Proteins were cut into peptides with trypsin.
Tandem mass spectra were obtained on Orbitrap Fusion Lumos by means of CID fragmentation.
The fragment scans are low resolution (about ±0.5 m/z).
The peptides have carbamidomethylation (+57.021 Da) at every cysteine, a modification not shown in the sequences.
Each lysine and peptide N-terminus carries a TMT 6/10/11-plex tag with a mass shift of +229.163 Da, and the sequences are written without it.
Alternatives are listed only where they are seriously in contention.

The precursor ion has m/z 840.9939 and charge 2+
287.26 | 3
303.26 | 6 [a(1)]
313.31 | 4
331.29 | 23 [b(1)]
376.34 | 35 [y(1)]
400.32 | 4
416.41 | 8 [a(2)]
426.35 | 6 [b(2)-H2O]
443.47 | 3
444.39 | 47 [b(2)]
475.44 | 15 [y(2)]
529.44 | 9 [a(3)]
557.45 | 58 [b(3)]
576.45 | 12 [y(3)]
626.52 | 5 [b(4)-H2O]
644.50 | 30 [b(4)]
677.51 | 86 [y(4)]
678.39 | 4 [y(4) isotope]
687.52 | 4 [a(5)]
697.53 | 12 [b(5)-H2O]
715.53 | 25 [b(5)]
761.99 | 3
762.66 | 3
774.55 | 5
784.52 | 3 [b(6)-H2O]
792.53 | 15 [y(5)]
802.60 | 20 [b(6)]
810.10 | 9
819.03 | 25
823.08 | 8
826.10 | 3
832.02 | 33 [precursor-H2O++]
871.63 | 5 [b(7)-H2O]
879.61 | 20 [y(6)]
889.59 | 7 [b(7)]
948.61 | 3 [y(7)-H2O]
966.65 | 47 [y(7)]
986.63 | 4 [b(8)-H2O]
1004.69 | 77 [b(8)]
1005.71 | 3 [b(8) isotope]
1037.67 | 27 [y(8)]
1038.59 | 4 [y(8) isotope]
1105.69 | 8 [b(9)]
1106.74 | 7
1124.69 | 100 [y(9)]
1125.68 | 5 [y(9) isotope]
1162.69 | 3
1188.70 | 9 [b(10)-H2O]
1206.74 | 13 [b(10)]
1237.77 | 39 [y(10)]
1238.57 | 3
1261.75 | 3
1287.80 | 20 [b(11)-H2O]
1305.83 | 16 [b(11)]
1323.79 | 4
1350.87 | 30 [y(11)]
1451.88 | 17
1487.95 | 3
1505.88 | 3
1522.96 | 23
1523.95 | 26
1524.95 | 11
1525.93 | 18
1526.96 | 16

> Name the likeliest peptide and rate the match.
- TLISASSDTTVK [99%]

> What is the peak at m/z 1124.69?
m/z 1124.69 represents y(9), namely the last 9 residues (SASSDTTVK), charge 1+.

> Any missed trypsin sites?
No site was missed.

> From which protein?
WD repeat-containing protein 48 (WDR48, Q8TAF3), residues 89 to 100.

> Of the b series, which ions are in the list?
b1, b2, b3, b4, b5, b6, b7, b8, b9, b10 and b11.